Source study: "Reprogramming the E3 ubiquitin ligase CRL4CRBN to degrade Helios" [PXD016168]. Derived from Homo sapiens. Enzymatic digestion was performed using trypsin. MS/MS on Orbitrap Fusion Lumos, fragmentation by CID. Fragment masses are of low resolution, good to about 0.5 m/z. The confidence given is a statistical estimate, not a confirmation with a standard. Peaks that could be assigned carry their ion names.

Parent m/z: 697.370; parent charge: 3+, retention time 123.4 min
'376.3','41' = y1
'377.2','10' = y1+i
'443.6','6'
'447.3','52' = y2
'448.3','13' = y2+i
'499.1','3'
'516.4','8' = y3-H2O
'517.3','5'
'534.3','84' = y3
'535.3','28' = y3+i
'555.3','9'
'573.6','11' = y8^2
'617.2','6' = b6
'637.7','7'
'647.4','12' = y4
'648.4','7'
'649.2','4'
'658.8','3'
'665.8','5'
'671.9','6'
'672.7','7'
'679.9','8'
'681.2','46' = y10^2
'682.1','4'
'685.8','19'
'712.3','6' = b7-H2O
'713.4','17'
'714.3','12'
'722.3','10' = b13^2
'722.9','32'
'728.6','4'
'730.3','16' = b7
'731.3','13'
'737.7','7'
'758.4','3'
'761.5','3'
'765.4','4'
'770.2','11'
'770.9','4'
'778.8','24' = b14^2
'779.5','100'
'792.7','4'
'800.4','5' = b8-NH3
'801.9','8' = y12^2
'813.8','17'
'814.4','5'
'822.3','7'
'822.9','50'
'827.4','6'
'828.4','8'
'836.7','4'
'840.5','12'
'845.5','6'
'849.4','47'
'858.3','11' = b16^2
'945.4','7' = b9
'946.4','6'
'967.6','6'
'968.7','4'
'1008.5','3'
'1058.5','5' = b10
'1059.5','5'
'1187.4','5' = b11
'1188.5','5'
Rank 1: ENSASQISQLEQQLSAK[TMT6plex], 99%
PTMs: a TMT 6/10/11-plex tag on K17; Formula: C84[13C]4H149N24[15N]O33; Calculated monoisotopic mass: 2089.0854 Da; Intensity explained: 45%; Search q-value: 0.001; Source protein: Homeobox protein cut-like 1 (CUX1, P39880); Neutral mass: 2089.088 Da